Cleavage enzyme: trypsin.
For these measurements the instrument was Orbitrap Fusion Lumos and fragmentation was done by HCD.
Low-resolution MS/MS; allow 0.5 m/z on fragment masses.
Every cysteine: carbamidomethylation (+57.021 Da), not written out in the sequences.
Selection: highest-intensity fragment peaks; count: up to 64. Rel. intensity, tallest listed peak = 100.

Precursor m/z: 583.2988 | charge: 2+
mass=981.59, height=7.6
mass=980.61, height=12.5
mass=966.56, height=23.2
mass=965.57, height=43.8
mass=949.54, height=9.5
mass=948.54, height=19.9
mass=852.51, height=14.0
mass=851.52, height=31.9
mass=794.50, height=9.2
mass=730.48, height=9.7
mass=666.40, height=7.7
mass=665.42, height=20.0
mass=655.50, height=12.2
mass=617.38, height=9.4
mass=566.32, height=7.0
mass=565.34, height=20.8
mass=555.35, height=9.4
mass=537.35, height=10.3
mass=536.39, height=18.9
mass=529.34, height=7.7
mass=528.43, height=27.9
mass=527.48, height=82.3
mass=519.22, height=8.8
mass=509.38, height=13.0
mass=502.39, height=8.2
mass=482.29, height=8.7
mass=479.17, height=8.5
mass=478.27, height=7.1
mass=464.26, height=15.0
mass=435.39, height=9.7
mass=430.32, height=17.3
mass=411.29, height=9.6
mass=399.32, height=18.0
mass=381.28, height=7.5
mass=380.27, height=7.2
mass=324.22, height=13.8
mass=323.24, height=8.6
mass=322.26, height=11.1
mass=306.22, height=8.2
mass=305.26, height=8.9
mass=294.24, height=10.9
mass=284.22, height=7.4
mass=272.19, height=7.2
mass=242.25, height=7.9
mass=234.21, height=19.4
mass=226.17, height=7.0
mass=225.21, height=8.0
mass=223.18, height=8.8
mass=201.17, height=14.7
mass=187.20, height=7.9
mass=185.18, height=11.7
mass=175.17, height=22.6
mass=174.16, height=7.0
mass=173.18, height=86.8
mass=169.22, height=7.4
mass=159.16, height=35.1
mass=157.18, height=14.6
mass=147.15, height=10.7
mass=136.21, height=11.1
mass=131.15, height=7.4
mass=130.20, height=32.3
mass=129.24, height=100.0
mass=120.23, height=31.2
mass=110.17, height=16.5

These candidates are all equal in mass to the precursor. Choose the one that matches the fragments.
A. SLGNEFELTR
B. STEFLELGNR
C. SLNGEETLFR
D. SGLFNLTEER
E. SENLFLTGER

C (SLNGEETLFR). How many b and y ions does each candidate match? 5 for A, 2 for B, 9 for C, 4 for D and 2 for E.

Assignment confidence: very high
Matched peaks:
| m/z | ion |
|---|---|
| 175.17 | y1 |
| 322.26 | y2 |
| 435.39 | y3 |
| 536.39 | y4 |
| 665.42 | y5 |
| 794.50 | y6 |
| 851.52 | y7 |
| 965.57 | y8 |
| 201.17 | b2 |
| 157.18 | y1-H2O |
| 305.26 | y2-NH3 |
| 948.54 | y8-NH3 |
| 173.18 | a2 |
| 120.23 | immonium F |
| 666.40 | y5 M+1 |
| 852.51 | y7 M+1 |
| 949.54 | y8-NH3 M+1 |
| 966.56 | y8 M+1 |